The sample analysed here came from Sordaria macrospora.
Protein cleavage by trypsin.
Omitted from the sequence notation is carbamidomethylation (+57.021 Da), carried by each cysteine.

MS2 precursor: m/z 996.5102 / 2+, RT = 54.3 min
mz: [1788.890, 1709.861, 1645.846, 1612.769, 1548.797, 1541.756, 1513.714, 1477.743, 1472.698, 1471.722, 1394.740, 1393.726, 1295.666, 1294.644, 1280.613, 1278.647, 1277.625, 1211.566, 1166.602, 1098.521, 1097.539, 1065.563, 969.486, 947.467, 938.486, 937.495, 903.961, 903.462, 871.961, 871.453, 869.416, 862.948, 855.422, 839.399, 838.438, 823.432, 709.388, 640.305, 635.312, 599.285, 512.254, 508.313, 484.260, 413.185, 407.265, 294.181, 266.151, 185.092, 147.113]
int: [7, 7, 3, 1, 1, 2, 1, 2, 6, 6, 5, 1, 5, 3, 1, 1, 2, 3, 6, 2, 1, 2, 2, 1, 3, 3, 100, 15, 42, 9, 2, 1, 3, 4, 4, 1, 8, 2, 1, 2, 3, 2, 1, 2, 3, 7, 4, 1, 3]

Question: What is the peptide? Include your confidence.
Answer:
* VSPPAM(ox)VQTQVEGGSTLFK, 0.99

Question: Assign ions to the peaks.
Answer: 903.462 y17++; 871.453 y17-CH4SO++; 709.388 y7; 1788.890 y17-NH3; 294.181 y2; 1166.602 y11; 266.151 b3-H2O; 838.438 y8; 512.254 int. PPAM(ox)V; 147.113 y1; 937.495 y9; 1294.644 y12; 407.265 y3; 413.185 int. PPAM(ox); 1065.563 y10; 1277.625 y12-NH3; 599.285 b6; 508.313 y4; 1393.726 y13

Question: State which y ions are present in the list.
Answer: y1, y2, y3, y4, y7, y8, y9, y10, y11, y12, y13 and y17.